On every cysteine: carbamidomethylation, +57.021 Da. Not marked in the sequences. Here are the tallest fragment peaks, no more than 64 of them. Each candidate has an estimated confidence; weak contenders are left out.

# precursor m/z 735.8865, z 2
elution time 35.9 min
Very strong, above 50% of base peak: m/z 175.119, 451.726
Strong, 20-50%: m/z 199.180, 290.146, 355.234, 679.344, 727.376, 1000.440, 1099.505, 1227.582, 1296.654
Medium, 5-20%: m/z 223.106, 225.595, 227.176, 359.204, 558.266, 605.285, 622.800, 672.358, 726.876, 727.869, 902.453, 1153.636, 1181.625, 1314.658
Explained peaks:
m/z 175.119: y1
m/z 290.146: y2
m/z 451.726: y7 2+
m/z 622.800: y10 2+
m/z 679.344: y11 2+
m/z 227.176: b2
m/z 355.234: b3
m/z 1181.625: b10
m/z 1296.654: b11
m/z 558.266: y4-NH3
m/z 1000.440: y8-NH3
m/z 1099.505: y9-NH3
m/z 1227.582: y10-NH3
m/z 199.180: a2
m/z 1153.636: a10
m/z 726.876: parent-H2O 2+
m/z 727.376: parent-NH3 2+
Putative peptide: IIQVDNNVREDR, 99%
Monoisotopic mass: 1469.7587 Da; Backbone bonds with an ion: 6 of 11; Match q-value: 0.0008; Protein: Translocon Sec61/SecY plug domain-containing protein (LOC101245021, A0A3Q7FPI2); Position in protein: 101-112; Stretches of unproven order: V4-D5, N6-E10

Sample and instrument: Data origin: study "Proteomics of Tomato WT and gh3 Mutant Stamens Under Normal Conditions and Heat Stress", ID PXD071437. The sample analysed here came from Solanum lycopersicum. Sample details: strain: Micro-Tom; material: stamens from 10 mm floral buds. Digestion was done with trypsin. Instrument | Q Exactive.